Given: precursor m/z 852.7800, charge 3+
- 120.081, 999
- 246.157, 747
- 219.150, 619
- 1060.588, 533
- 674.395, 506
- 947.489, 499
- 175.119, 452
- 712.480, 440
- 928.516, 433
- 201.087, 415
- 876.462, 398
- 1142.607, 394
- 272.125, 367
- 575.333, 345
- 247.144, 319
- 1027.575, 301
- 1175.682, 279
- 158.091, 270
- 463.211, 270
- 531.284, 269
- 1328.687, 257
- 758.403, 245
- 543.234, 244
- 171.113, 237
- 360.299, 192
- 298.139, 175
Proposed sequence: AEAVANDEIIDEIILASDVVMVAR
Confidence: 0.90
Modifications: none; Molecular formula: C110H186N28O39S; Theoretical neutral mass: 2555.3153 Da; Error: +1.1 ppm; Share of listed intensity explained: 47%; Bonds covered: 9 of 23; Precursor neutral mass: 2555.318 Da
What each peak is:
ion	m/z
y1	175.119
y2	246.157
y5	575.333
y6	674.395
y8	876.462
y9	947.489
y10	1060.588
b2	201.087
b3	272.125
y1-NH3	158.091
int. AV	171.113

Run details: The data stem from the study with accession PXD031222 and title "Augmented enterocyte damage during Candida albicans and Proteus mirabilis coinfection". Species in the dataset: Candida albicans and Proteus mirabilis HI4320. The digestion used trypsin. The measurements were made on Q Exactive HF.